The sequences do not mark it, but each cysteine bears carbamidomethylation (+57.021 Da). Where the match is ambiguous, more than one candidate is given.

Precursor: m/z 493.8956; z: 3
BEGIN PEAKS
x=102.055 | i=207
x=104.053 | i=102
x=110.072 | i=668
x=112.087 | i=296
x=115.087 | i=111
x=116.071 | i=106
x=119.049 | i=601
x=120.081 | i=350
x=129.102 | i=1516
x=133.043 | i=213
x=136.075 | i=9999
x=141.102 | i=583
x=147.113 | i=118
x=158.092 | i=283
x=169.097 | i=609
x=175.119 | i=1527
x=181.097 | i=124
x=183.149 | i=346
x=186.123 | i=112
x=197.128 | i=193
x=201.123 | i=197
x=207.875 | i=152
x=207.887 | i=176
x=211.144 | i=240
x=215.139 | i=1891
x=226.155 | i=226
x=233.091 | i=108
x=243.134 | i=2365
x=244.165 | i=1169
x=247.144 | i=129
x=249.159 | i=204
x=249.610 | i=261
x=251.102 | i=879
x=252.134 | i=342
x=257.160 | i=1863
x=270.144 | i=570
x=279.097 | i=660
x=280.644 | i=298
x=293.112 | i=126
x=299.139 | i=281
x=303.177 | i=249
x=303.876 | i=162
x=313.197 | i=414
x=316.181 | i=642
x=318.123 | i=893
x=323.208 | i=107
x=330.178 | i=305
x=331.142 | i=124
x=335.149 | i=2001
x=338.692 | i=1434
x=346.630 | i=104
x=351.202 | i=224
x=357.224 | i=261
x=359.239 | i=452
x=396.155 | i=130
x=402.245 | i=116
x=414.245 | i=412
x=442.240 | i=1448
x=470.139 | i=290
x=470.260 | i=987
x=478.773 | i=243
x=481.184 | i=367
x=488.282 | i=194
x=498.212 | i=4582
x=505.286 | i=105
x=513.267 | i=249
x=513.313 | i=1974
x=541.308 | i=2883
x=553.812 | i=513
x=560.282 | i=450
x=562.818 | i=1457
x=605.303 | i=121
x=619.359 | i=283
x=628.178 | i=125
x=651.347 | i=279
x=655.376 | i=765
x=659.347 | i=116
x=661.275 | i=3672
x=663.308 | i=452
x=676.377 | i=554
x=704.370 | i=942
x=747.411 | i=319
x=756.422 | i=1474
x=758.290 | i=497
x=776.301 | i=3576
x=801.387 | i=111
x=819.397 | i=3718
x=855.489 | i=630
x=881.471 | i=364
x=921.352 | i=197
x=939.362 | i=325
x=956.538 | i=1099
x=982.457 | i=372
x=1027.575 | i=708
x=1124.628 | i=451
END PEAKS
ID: GVREVYDYYCR
Confidence in the match: very high
Lower-ranked matches: none found
Formula: C65H94N18O20S; Monoisotopic mass: 1478.6612 Da; Mass error: +2.5 ppm; Explained intensity: 60%; Bond coverage: 8 of 10; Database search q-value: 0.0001; Protein: Titin (TTN, Q8WZ42); Protein positions: 32587-32597; Taxon: Homo sapiens
Peak identities:
- immonium E, 102.055
- immonium R-NH3, 112.087
- a2, 129.102
- immonium C(cam), 133.043
- immonium Y, 136.075
- y1-NH3, 158.092
- y1, 175.119
- y3++, 249.610
- internal YD-CO, 251.102
- internal YD, 279.097
- b3, 313.197
- y2-NH3, 318.123
- y4++, 331.142
- y2, 335.149
- a4, 414.245
- b4, 442.240
- y3-NH3, 481.184
- y3, 498.212
- a5, 513.313
- b5, 541.308
- y4, 661.275
- a6, 676.377
- b6, 704.370
- y5-H2O, 758.290
- y5, 776.301
- b7-H2O, 801.387
- b7, 819.397
- y6-H2O, 921.352
- y6, 939.362
- b8, 982.457

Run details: The sample was prepared from Homo sapiens. Sample details: material: right atrium biopsy; clinical group: mitral valve regurgitation; fraction: 4. Proteins were digested with trypsin. The instrument was Q Exactive, and the fragmentation method was HCD.